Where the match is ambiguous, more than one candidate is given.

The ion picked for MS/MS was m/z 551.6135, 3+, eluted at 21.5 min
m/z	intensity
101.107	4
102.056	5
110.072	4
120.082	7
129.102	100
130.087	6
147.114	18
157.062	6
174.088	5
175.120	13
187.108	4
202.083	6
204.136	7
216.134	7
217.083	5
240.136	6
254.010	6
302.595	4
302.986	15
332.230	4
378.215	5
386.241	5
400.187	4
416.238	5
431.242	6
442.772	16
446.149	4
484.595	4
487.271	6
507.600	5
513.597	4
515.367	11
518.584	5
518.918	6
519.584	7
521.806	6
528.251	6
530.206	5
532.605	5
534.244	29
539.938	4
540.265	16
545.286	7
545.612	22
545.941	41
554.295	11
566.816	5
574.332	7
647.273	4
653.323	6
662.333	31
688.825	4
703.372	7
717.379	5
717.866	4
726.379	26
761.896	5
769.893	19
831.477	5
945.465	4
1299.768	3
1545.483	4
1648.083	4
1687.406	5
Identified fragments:
m/z 129.102: y1-H2O
m/z 545.941: precursor-NH3^3
m/z 662.333: y11^2
m/z 726.379: y12^2
m/z 545.612: precursor-H2O^3
m/z 769.893: y13^2
m/z 147.114: y1
m/z 554.295: y9^2
m/z 574.332: y5
m/z 216.134: int(SK)
m/z 545.286: y9-H2O^2
m/z 204.136: y2
m/z 703.372: y6
m/z 120.082: imm(F)
m/z 653.323: y11-H2O^2
m/z 202.083: b2
m/z 130.087: y1-NH3
m/z 174.088: a2
m/z 217.083: int(SE)
m/z 102.056: imm(E)
m/z 831.477: y7
m/z 717.379: y12-H2O^2
m/z 416.238: y7^2
m/z 513.597: y13^3
m/z 101.107: imm(K)
m/z 332.230: y3
m/z 400.187: b4-NH3
m/z 717.866: y12-NH3^2
m/z 187.108: y2-NH3
Potential peptides: {"NSKSEFEKENQKGK": "99%"}
Calculated mass: 1651.8166 Da
Error: +1.3 ppm
Species: Homo sapiens
Neutral mass: 1651.819 Da

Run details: Species sampled: Homo sapiens. Experimental condition: strain: HCC1937; material: cells; extract: HLA class I bound peptides (immunoprecipitation); method: Q Exactive. Peptide fragmentation: HCD.